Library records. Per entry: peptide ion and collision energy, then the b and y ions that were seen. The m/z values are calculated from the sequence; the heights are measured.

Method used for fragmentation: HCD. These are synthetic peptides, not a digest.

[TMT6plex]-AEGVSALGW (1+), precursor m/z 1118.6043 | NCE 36
mz:205.097 | h:2 | ann:y_1
mz:262.119 | h:5 | ann:y_2
mz:301.207 | h:28 | ann:b_1
mz:430.250 | h:44 | ann:b_2
mz:487.271 | h:81 | ann:b_3
mz:586.340 | h:62 | ann:b_4
mz:673.372 | h:100 | ann:b_5
mz:744.409 | h:67 | ann:b_6
mz:857.493 | h:18 | ann:b_7
mz:914.514 | h:10 | ann:b_8

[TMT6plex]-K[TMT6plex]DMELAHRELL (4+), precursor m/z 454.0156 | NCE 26
mz:132.102 | h:13 | ann:y_1
mz:245.186 | h:2 | ann:y_2
mz:334.198 | h:25 | ann:y_5^2
mz:351.731 | h:20 | ann:b_2^2
mz:369.716 | h:9 | ann:y_6^2
mz:417.251 | h:23 | ann:b_3^2
mz:426.259 | h:22 | ann:y_7^2
mz:428.578 | h:3 | ann:b_7^3
mz:480.611 | h:8 | ann:b_8^3
mz:481.773 | h:100 | ann:b_4^2
mz:523.625 | h:42 | ann:b_9^3
mz:530.330 | h:16 | ann:y_4
mz:538.315 | h:51 | ann:b_5^2
mz:556.300 | h:3 | ann:y_9^2
mz:561.320 | h:40 | ann:b_10^3
mz:573.833 | h:28 | ann:b_6^2
mz:667.389 | h:28 | ann:y_5
mz:738.426 | h:13 | ann:y_6
mz:851.510 | h:2 | ann:y_7

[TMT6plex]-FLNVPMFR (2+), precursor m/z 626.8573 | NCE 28
mz:175.119 | h:70 | ann:y_1
mz:322.187 | h:6 | ann:y_2
mz:377.239 | h:44 | ann:b_1
mz:490.323 | h:24 | ann:b_2
mz:550.281 | h:32 | ann:y_4
mz:604.366 | h:39 | ann:b_3
mz:649.349 | h:11 | ann:y_5
mz:703.434 | h:100 | ann:b_4
mz:763.392 | h:27 | ann:y_6
mz:876.476 | h:37 | ann:y_7
mz:931.527 | h:35 | ann:b_6
mz:1078.596 | h:25 | ann:b_7

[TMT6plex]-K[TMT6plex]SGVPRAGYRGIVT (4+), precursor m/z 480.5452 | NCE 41
mz:120.066 | h:48 | ann:y_1
mz:219.134 | h:15 | ann:y_2
mz:294.218 | h:15 | ann:b_1^2
mz:337.734 | h:7 | ann:b_2^2
mz:361.906 | h:28 | ann:b_6^3
mz:366.244 | h:67 | ann:b_3^2
mz:404.592 | h:5 | ann:b_8^3
mz:415.779 | h:100 | ann:b_4^2
mz:458.947 | h:22 | ann:b_9^3
mz:510.980 | h:3 | ann:b_10^3
mz:529.988 | h:15 | ann:b_11^3
mz:545.312 | h:12 | ann:y_10^2
mz:567.682 | h:40 | ann:b_12^3
mz:666.873 | h:23 | ann:y_13^2
mz:687.917 | h:8 | ann:b_9^2
mz:708.404 | h:18 | ann:y_6
mz:765.425 | h:20 | ann:y_7
mz:830.550 | h:8 | ann:b_4
mz:836.462 | h:25 | ann:y_8

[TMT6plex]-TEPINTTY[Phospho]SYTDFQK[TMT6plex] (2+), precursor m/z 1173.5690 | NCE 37
mz:331.218 | h:45 | ann:b_1
mz:376.276 | h:67 | ann:y_1
mz:460.260 | h:100 | ann:b_2
mz:504.334 | h:29 | ann:y_2
mz:557.313 | h:19 | ann:b_3
mz:651.403 | h:58 | ann:y_3
mz:670.397 | h:21 | ann:b_4
mz:766.430 | h:19 | ann:y_4
mz:784.440 | h:20 | ann:b_5
mz:867.477 | h:20 | ann:y_5
mz:885.488 | h:6 | ann:b_6
mz:986.536 | h:8 | ann:b_7
mz:1030.541 | h:5 | ann:y_6
mz:1117.573 | h:17 | ann:y_7
mz:1360.602 | h:3 | ann:y_8
mz:1461.650 | h:5 | ann:y_9
mz:1562.698 | h:6 | ann:y_10
mz:1695.735 | h:4 | ann:b_12

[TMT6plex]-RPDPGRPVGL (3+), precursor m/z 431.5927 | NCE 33
mz:132.102 | h:1 | ann:y_1
mz:189.123 | h:2 | ann:y_2
mz:193.639 | h:2 | ann:b_1^2
mz:299.679 | h:100 | ann:b_3^2
mz:348.214 | h:1 | ann:y_7^2
mz:385.245 | h:1 | ann:y_4
mz:598.351 | h:1 | ann:b_3
mz:695.420 | h:27 | ann:y_7

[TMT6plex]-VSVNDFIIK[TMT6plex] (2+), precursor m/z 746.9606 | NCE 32
mz:329.239 | h:61 | ann:b_1
mz:376.276 | h:80 | ann:y_1
mz:416.271 | h:30 | ann:b_2
mz:489.360 | h:48 | ann:y_2
mz:515.339 | h:24 | ann:b_3
mz:602.444 | h:22 | ann:y_3
mz:629.382 | h:16 | ann:b_4
mz:744.409 | h:100 | ann:b_5
mz:749.512 | h:82 | ann:y_4
mz:864.539 | h:16 | ann:y_5
mz:891.477 | h:37 | ann:b_6
mz:978.582 | h:36 | ann:y_6
mz:1004.561 | h:55 | ann:b_7
mz:1077.651 | h:14 | ann:y_7
mz:1117.646 | h:39 | ann:b_8
mz:1164.683 | h:66 | ann:y_8

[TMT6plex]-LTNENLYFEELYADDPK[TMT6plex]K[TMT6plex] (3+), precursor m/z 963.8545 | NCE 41
mz:343.254 | h:28 | ann:b_1
mz:376.276 | h:40 | ann:y_1
mz:415.797 | h:100 | ann:y_3^2
mz:444.302 | h:16 | ann:b_2
mz:530.824 | h:1 | ann:y_5^2
mz:558.345 | h:19 | ann:b_3
mz:566.342 | h:3 | ann:y_6^2
mz:647.874 | h:3 | ann:y_7^2
mz:687.387 | h:29 | ann:b_4
mz:704.416 | h:3 | ann:y_8^2
mz:733.534 | h:5 | ann:y_2
mz:801.430 | h:69 | ann:b_5
mz:830.586 | h:64 | ann:y_3
mz:914.514 | h:45 | ann:b_6
mz:945.613 | h:6 | ann:y_4
mz:1077.578 | h:20 | ann:b_7
mz:1131.677 | h:4 | ann:y_6
mz:1224.646 | h:4 | ann:b_8
mz:1294.741 | h:2 | ann:y_7
mz:1353.689 | h:3 | ann:b_9
mz:1482.731 | h:3 | ann:b_10

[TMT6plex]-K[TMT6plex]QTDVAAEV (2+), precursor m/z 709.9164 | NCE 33
mz:247.129 | h:3 | ann:y_2
mz:318.166 | h:2 | ann:y_3
mz:466.284 | h:79 | ann:b_4^2
mz:515.818 | h:38 | ann:b_5^2
mz:551.337 | h:77 | ann:b_6^2
mz:586.856 | h:79 | ann:b_7^2
mz:651.377 | h:100 | ann:b_8^2
mz:715.487 | h:1 | ann:b_2
mz:931.561 | h:5 | ann:b_4
mz:1030.630 | h:4 | ann:b_5
mz:1101.667 | h:4 | ann:b_6
mz:1172.704 | h:3 | ann:b_7

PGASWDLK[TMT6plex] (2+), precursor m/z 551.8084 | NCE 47
mz:155.081 | h:100 | ann:b_2
mz:226.119 | h:37 | ann:b_3
mz:313.151 | h:9 | ann:b_4
mz:376.276 | h:52 | ann:y_1
mz:489.360 | h:62 | ann:y_2
mz:604.387 | h:35 | ann:y_3
mz:790.466 | h:7 | ann:y_4
mz:877.498 | h:4 | ann:y_5
mz:948.535 | h:3 | ann:y_6
mz:1005.557 | h:3 | ann:y_7

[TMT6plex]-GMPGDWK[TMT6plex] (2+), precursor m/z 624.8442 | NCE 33
mz:287.192 | h:29 | ann:b_1
mz:376.276 | h:17 | ann:y_1
mz:416.232 | h:7 | ann:y_5^2
mz:418.232 | h:83 | ann:b_2
mz:481.752 | h:2 | ann:y_6^2
mz:515.285 | h:1 | ann:b_3
mz:562.355 | h:100 | ann:y_2
mz:572.306 | h:2 | ann:b_4
mz:677.382 | h:3 | ann:y_3
mz:687.333 | h:67 | ann:b_5
mz:734.403 | h:3 | ann:y_4
mz:831.456 | h:39 | ann:y_5
mz:873.413 | h:2 | ann:b_6
mz:962.497 | h:3 | ann:y_6

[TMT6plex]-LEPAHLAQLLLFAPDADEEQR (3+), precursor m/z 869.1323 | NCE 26
mz:175.119 | h:1 | ann:y_1
mz:303.178 | h:2 | ann:y_2
mz:389.226 | h:11 | ann:b_5^2
mz:445.768 | h:10 | ann:b_6^2
mz:472.297 | h:2 | ann:b_2
mz:480.207 | h:5 | ann:y_8^2
mz:481.287 | h:14 | ann:b_7^2
mz:515.725 | h:2 | ann:y_9^2
mz:545.316 | h:58 | ann:b_8^2
mz:561.263 | h:3 | ann:y_4
mz:601.858 | h:100 | ann:b_9^2
mz:640.387 | h:2 | ann:b_4
mz:658.400 | h:94 | ann:b_10^2
mz:714.942 | h:67 | ann:b_11^2
mz:747.327 | h:4 | ann:y_6
mz:777.446 | h:3 | ann:b_5
mz:788.477 | h:26 | ann:b_12^2
mz:823.995 | h:18 | ann:b_13^2
mz:862.354 | h:1 | ann:y_7
mz:890.530 | h:2 | ann:b_6
mz:959.406 | h:37 | ann:y_8
mz:1030.444 | h:17 | ann:y_9
mz:1177.512 | h:21 | ann:y_10
mz:1290.596 | h:10 | ann:y_11
mz:1403.680 | h:4 | ann:y_12
mz:1516.764 | h:1 | ann:y_13